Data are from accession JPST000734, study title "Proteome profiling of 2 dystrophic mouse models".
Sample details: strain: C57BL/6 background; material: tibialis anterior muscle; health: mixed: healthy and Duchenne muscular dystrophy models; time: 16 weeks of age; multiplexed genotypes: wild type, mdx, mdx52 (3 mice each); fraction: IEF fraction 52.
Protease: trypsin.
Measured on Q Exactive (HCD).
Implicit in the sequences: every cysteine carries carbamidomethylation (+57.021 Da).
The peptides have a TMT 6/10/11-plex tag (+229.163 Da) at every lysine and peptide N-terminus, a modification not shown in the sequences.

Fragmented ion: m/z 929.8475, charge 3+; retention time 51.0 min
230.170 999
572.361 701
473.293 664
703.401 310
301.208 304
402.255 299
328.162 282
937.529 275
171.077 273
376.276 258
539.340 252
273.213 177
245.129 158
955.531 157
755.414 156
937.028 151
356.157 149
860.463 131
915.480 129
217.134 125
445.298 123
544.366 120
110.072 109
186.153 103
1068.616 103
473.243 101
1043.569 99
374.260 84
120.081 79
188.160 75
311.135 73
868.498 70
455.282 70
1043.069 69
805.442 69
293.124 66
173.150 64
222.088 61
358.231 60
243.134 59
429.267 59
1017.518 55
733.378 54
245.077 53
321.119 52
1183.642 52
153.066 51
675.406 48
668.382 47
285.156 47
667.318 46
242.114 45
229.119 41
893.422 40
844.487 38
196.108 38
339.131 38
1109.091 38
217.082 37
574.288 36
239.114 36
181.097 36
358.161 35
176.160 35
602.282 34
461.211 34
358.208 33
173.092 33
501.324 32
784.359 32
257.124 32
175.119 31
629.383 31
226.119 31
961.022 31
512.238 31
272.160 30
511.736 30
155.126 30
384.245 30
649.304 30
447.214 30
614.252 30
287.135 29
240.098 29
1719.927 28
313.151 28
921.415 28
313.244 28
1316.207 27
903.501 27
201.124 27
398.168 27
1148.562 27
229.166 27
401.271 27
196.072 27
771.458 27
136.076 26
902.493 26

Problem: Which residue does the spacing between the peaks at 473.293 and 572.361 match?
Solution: The difference is 99.068, which corresponds to valine (V), residue mass 99.068.

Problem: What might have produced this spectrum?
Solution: ATAVMPDGQFKDISLSEYK (confidence 99%)

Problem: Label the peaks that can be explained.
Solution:
mz,ion
120.08,immonium F
136.08,immonium Y
173.09,int TA
201.12,int IS
217.08,int SE
229.12,int DI
230.17,intact tag
272.16,int TAV
273.21,a_1
301.21,b_1
374.26,a_2
376.28,y_1
384.25,b_2-18
398.17,int PDGQ
402.26,b_2
445.30,a_3
455.28,b_3-18
473.29,b_3
539.34,y_2
544.37,a_4
572.36,b_4
668.38,y_3
675.41,a_5
703.40,b_5
755.41,y_4
844.49,y_10(2+)
860.46,b_12(2+)
868.50,y_5
902.49,int PDGQFK
903.50,int PDGQFK 13C
915.48,b_7
937.03,y_12(2+)
937.53,y_6-18
955.53,y_6
1043.07,y_14(2+)
1043.57,y_14(2+) 13C
1068.62,y_7
1183.64,y_8
1719.93,b_12